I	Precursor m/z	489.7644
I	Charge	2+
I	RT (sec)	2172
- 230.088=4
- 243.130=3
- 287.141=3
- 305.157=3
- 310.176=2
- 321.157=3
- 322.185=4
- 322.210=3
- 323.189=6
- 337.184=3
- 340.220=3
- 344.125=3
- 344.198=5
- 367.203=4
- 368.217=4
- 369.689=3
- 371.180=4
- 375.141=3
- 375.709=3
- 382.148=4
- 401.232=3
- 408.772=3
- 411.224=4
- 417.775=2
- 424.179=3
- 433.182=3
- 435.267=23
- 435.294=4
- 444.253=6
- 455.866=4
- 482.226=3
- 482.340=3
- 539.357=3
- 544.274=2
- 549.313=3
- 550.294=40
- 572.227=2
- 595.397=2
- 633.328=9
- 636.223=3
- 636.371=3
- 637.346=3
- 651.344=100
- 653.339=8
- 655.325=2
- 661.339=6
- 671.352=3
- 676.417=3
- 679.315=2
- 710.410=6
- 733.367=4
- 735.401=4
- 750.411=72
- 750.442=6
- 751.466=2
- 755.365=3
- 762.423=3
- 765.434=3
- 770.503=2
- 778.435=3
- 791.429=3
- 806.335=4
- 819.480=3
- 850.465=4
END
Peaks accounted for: 322.185 (y2); 435.267 (y3); 550.294 (y4); 651.344 (y5); 750.411 (y6); 375.709 (y6++); 305.157 (y2-NH3); 633.328 (y5-H2O); 310.176 (b3-H2O); 411.224 (b4-H2O)
Proposed sequence: EVVTDIFR
Confidence in the match: high, 99%
Mods: none; Formula: C44H71N11O14; Precursor error: -4.0 ppm; Share of listed intensity explained: 58%; Bond coverage: 5 of 7; Protein match: Proline--tRNA ligase (proS, B8GWT1); Residues: 112-119; Observed mass: 977.514 Da; Cleavage: one end was not made by the enzyme; Stretches of unproven order: E1-V2, F7-R8

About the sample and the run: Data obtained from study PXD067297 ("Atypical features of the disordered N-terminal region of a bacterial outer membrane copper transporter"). Sample species: Caulobacter vibrioides NA1000. The sample: strain: NA1000; medium: PYE. The protease here was trypsin. Measurements were performed with timsTOF Pro as the instrument.